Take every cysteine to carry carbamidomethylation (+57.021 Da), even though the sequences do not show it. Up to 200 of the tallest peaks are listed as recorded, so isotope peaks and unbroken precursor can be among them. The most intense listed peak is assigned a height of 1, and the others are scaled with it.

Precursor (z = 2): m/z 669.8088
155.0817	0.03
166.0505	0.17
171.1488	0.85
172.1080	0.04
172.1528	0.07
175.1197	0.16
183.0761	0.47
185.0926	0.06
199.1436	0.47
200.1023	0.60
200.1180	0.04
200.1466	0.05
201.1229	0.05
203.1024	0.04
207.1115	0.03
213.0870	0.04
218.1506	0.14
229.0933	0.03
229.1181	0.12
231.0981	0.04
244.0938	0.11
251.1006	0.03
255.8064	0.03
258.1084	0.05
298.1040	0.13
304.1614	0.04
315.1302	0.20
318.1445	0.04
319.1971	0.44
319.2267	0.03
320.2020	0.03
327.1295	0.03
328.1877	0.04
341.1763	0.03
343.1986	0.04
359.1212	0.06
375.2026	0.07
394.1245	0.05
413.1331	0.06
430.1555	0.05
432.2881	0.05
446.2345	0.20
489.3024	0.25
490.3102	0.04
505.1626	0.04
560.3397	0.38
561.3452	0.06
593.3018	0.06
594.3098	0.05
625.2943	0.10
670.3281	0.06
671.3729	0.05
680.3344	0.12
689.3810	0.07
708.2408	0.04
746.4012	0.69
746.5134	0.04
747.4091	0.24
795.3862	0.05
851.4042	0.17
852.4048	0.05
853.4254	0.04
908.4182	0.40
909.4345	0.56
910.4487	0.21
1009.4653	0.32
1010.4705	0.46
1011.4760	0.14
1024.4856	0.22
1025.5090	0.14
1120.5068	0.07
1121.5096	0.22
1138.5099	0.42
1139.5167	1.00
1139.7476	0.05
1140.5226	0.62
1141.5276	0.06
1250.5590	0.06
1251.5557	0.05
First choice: AQDDYGEAGITAK
Posterior probability: 99%
Modifications: none
Calculated monoisotopic mass: 1337.6099 Da
Mass error: -5.1 ppm
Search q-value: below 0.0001
Protein: Probable porin (PA3038, Q9HZH0)
Position in protein: 113-125
Taxon: Pseudomonas aeruginosa
Observed mass: 1337.603 Da
Order not shown by the fragments: A1-Q2, G9-I10, A12-K13
Annotated peaks:
218.15: y2
319.20: y3
489.30: y5
560.34: y6
689.38: y7
746.40: y8
1024.49: y10
1139.52: y11
200.10: b2
315.13: b3
430.16: b4
201.12: y2-NH3
446.23: y9-H2O++
1121.51: y11-H2O
1250.56: y12-NH3
625.29: y12-H2O++
183.08: b2-NH3
298.10: b3-NH3
413.13: b4-NH3
172.11: a2
244.09: int QD
258.11: int GEA
343.20: int AGIT
359.12: int QDD
394.12: int DDY
320.20: y3 13C
490.31: y5 13C
561.35: y6 13C
747.41: y8 13C
1140.52: y11 13C
1141.53: y11 13C2
1251.56: y12-NH3 13C
Likely interfering peptide: VVETGGNSFAAER [z=2] - y1 175.12, b2 199.14, y2 304.16, b3 328.19, y5 593.30, y6 680.33, y8 851.40, y9 908.42, y10 1009.47, y11 1138.51

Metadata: Origin (species): Pseudomonas aeruginosa PAO1. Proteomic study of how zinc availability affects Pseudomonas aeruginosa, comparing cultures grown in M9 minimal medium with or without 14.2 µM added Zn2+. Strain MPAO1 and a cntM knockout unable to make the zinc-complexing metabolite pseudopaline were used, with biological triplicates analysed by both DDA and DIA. Cell pellets lysed in HEPES/SDS, benzonase, DTT/iodoacetamide, magnetic bead (SP3-like) clean-up, trypsin digestion; C18 nanoLC 240-min gradient on Q Exactive, DDA top10 and DIA 24 m/z windows. Digestion protease: trypsin. Instrument used: Q Exactive.